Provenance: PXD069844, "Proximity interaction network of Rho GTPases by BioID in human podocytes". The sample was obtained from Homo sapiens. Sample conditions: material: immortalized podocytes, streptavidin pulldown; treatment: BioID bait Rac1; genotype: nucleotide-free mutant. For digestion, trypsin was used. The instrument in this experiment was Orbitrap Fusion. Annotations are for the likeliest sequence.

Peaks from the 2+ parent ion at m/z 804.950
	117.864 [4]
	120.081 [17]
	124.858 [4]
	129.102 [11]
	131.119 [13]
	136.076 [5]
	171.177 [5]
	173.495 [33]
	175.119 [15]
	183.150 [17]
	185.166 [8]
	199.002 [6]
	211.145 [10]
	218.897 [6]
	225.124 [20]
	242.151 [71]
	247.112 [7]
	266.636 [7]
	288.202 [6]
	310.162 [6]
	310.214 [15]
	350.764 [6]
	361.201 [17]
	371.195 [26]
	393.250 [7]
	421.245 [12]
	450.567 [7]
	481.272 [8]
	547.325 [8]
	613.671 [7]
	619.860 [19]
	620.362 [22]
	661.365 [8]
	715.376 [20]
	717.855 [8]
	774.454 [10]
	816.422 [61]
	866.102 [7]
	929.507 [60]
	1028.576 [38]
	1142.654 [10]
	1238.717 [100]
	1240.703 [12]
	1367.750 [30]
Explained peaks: {"y(1) +R": 175.12, "y(2) +W": 361.20, "y(3) +K[Biotin]": 715.38, "y(4) +T": 816.42, "y(5) +L": 929.51, "y(6) +V": 1028.58, "y(8) +PI": 1238.72, "y(8)^2+": 619.86, "y(9) +E": 1367.75, "b(2) +LQ": 242.15, "b(3) +E": 371.20, "b(2)-NH3": 225.12, "internal PI-CO": 183.15, "internal PI": 211.15, "internal PIV": 310.21, "y(8)^2+ isotope": 620.36}
Top candidate: LQEPIVLTK[Biotin]WR
P(correct): 90%
PTMs: biotinylation on K9; Theoretical neutral mass: 1607.8858 Da; Matched intensity: 69%; From protein: Rho GTPase-activating protein 12 (ARHGAP12, Q8IWW6); Protein positions: 411-421; Protein's organism: Homo sapiens; Measured neutral mass: 1607.885 Da; Residues the ladder does not order: L1-Q2, P4-I5